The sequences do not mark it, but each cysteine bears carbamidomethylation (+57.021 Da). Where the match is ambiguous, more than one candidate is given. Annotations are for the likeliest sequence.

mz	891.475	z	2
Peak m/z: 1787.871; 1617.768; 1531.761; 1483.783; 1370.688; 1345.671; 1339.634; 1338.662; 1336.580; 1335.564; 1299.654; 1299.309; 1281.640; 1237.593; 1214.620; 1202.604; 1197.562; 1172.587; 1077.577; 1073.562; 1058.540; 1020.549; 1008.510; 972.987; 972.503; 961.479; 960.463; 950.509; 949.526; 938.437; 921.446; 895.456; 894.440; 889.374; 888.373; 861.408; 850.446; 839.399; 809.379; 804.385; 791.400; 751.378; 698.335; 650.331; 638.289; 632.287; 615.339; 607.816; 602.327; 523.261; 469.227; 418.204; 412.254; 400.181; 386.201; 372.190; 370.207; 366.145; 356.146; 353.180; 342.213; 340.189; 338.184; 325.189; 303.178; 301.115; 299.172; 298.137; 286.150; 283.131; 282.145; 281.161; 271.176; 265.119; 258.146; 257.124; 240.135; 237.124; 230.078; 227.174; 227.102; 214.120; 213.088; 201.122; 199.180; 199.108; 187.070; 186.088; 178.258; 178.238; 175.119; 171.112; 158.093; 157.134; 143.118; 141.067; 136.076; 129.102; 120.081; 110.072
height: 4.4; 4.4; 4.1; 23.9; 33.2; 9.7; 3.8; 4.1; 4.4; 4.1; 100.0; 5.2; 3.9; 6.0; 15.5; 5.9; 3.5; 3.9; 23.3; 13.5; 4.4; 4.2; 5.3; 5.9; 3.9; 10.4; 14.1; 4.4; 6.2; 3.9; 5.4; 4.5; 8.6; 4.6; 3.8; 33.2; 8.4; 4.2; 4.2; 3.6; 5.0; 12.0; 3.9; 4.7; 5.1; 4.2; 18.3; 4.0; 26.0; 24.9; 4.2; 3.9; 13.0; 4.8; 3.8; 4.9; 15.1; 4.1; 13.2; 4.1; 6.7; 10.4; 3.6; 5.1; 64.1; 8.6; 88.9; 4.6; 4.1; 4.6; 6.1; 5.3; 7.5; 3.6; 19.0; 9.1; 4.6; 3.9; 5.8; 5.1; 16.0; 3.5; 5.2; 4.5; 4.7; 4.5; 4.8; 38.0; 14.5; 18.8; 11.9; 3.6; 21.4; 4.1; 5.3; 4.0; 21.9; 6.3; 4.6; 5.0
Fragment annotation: 175.119 is y1, 303.178 is y2, 418.204 is y3, 602.327 is y5, 804.385 is y7, 861.408 is y8, 1073.562 is y10, 1202.604 is y11, 1299.654 is y12, 650.331 is y12^2, 1370.688 is y13, 1483.783 is y14, 186.088 is b2, 299.172 is b3, 412.254 is b4, 286.150 is y2-NH3, 1281.640 is y12-H2O, 281.161 is b3-H2O, 282.145 is b3-NH3, 158.093 is a2, 271.176 is a3, 187.070 is internal DA, 199.108 is internal PE-CO, 199.180 is internal II-CO, 227.102 is internal PE, 227.174 is internal II, 340.189 is internal PEL
Call: NAIIAPELVGSDALDQR
Probability correct: 0.99
Alternatives: -
Modifications: none | Chemical formula: C76H128N22O27 | Calculated monoisotopic mass: 1780.9319 Da | Cleavages seen: 12 of 16 | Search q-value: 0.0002 | Precursor neutral mass: 1780.935 Da | Specificity: one end was not made by the enzyme

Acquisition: The sample material stems from Moorella thermoacetica ATCC 39073. Recorded for this sample: strain: ATCC 39073. Proteins were cut into peptides with trypsin. Acquisition: HCD on Orbitrap Fusion Lumos.